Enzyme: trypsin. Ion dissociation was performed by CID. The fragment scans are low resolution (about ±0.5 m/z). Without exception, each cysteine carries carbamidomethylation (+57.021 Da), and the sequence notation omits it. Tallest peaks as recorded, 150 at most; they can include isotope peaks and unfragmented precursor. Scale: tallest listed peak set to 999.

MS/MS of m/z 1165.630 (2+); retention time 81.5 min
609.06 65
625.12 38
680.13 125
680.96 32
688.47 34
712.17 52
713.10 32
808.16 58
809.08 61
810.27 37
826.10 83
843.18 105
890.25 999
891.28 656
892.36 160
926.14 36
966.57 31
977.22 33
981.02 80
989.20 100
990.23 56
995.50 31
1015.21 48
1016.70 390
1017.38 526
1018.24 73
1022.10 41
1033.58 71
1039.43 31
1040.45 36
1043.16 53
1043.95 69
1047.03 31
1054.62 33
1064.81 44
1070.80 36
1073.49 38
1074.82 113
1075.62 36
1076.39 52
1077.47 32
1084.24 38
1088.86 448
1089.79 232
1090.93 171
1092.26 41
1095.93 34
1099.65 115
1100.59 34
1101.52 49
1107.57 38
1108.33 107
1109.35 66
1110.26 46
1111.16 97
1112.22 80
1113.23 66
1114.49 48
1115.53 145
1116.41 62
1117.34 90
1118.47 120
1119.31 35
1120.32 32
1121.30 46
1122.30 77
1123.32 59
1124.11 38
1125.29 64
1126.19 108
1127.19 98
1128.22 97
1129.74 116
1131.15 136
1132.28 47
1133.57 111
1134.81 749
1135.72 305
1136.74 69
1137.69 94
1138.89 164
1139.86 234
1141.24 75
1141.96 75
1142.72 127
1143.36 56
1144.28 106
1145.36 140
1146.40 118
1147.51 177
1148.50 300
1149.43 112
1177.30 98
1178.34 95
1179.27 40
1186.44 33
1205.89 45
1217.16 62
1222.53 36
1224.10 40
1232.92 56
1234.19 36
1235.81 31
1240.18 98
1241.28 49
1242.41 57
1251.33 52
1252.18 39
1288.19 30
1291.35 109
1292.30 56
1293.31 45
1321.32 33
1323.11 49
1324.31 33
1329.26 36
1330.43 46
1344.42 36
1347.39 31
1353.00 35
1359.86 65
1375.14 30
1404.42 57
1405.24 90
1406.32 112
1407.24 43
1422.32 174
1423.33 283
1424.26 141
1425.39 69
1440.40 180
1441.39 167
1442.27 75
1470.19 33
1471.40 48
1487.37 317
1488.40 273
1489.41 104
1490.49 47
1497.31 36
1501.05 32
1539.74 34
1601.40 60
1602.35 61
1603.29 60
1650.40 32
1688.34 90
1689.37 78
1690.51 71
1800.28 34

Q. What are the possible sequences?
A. ALVNMISNPVNSTVPIASEVFK, probability 98%

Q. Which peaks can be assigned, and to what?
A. 890.25: y8; 891.28: y8 isotope; 1487.37: y14; 1488.40: y14 isotope; 1440.40: b14; 1441.39: b14 isotope; 680.13: y6; 1291.35: y12; 843.18: b8; 989.20: y9; 1177.30: y11; 826.10: b8-NH3; 609.06: y5; 990.23: y9 isotope; 1292.30: y12 isotope; 712.17: b7-NH3; 625.12: b6-NH3; 680.96: y6 isotope; 713.10: b7-NH3 isotope; 1039.43: b10

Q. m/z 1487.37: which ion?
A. mz=1487.37; ion=y14; description=the last 14 residues (PVNSTVPIASEVFK), charge 1+

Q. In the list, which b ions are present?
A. b8, b10 and b14.